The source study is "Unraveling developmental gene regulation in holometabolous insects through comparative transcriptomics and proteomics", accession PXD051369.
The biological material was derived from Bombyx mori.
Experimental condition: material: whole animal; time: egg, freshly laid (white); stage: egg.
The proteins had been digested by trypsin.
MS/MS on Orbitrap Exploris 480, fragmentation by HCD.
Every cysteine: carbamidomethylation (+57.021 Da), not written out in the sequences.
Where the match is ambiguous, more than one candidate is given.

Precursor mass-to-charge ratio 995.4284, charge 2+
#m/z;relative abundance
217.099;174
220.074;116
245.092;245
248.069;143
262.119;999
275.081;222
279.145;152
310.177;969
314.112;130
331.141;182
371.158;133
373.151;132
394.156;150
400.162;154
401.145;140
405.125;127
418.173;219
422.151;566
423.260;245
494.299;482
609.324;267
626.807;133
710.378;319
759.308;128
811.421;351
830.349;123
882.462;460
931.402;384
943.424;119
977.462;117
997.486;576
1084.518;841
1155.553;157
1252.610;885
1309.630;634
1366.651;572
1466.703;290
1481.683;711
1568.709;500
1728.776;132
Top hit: FNCSN[+0.9840]GGPASDATTDAIYK
How sure: 99%
Mods: deamidation on N5 | Formula: C83H124N22O33S | Backbone bonds with an ion: 16 of 18 | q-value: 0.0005 | Protein: phosphoglucomutase (alpha-D-glucose-1,6-bisphosphate-dependent) (A0A8R2ANZ7) | Protein positions: 129-147 | Species: Bombyx mori | Residues whose order the peaks leave open: F1-N2, Y18-K19
What each peak is: y2 +YK at 310.177, y3 +I at 423.260, y4 +A at 494.299, y5 +D at 609.324, y6 +T at 710.378, y7 +T at 811.421, y8 +A at 882.462, y9 +D at 997.486, y10 +S at 1084.518, y11 +A at 1155.553, y12 +P at 1252.610, y12++ at 626.807, y13 +G at 1309.630, y14 +G at 1366.651, y15 +N[+0.9840] at 1481.683, y16 +S at 1568.709, b2 +FN at 262.119, b3 +C at 422.151, b2-NH3 at 245.092, b3-NH3 at 405.125, a3 at 394.156, int. CS-CO at 220.074, int. CS at 248.069, int. NC at 275.081, int. PASD at 371.158